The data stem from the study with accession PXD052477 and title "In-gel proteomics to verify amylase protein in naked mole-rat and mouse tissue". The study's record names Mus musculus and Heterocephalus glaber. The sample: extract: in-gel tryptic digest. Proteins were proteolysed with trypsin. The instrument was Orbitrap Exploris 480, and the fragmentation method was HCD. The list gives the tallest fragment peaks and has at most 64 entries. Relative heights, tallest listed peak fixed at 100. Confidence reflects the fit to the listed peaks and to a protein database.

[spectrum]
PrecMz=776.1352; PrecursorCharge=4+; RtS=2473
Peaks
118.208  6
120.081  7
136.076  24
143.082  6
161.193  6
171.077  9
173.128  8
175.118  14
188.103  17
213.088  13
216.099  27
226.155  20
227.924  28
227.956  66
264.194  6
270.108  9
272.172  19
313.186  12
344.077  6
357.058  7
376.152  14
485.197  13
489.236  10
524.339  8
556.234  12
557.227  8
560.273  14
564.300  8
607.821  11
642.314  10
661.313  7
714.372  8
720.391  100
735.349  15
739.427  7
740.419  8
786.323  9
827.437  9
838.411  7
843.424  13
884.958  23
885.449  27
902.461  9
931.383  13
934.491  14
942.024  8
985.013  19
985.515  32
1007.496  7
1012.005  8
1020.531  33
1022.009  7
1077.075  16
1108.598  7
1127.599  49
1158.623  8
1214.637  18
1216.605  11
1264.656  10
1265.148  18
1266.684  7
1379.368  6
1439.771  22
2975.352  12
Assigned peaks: 136.076 is Imm-Y, 175.118 is y1, 188.103 is a2, 213.088 is internal PD, 216.099 is b2, 226.155 is internal PK, 313.186 is internal PKS, 376.152 is internal PDY, 485.197 is b5-H2O, 489.236 is internal PDYL, 524.339 is y4, 556.234 is b6-H2O, 557.227 is b6-NH3, 560.273 is internal PDYLA, 564.300 is y9++, 607.821 is y10++, 720.391 is y12++, 739.427 is y6, 786.323 is b8, 827.437 is y14++, 843.424 is y22+++, 884.958 is y15++, 885.449 is y7-NH3, 931.383 is b9-H2O, 934.491 is y16++, 985.013 is y17++, 985.515 is y17++ 13C, 1012.005 is y18-NH3++, 1020.531 is y18++, 1077.075 is y19++, 1127.599 is y9, 1158.623 is y20++, 1214.637 is y10, 1264.656 is y22++, 1265.148 is y22++ 13C, 1439.771 is y12
Possible sequences:
#1 NTGTEAPDYLATVDVDPKSPQYSQVIHR (99%)
Calculated monoisotopic mass: 3100.5102 Da; Precursor mass error: +0.5 ppm; Share of listed intensity explained: 68%; Neutral mass: 3100.512 Da